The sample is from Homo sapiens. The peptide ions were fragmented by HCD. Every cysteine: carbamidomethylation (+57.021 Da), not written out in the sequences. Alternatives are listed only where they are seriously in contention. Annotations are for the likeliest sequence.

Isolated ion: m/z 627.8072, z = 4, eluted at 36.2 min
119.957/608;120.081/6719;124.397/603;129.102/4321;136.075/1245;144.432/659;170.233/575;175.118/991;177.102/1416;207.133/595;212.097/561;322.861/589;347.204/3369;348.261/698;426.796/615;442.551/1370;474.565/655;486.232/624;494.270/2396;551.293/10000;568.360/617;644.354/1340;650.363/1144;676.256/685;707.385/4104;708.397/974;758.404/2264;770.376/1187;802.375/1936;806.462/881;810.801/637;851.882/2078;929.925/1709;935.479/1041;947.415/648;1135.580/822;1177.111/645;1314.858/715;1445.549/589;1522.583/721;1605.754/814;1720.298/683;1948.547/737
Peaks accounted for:
- 175.118: y1 +R
- 347.204: y3 +AT
- 494.270: y4 +F
- 551.293: y5 +G
- 650.363: y6 +V
- 707.385: y7 +G
- 806.462: y8 +V
- 935.479: y9 +E
- 802.375: y14 2+
- 644.354: b6
- 758.404: b7 +N
- 851.882: b14 2+
- 929.925: b16 2+ +VG
- 770.376: y14-CH4SO 2+
- 120.081: imm F
- 136.075: imm Y
Match: KLVSSENFDDYM(+15.99)KEVGVGFATR
Estimated confidence: confident
Modified residues: oxidation on M12 | Monoisotopic mass: 2507.2002 Da | Precursor error: -0.2 ppm | Bonds covered: 11 of 21 | Protein match: Fatty acid-binding protein, adipocyte (FABP4, P15090) | Residues: 10-31 | Taxon: Homo sapiens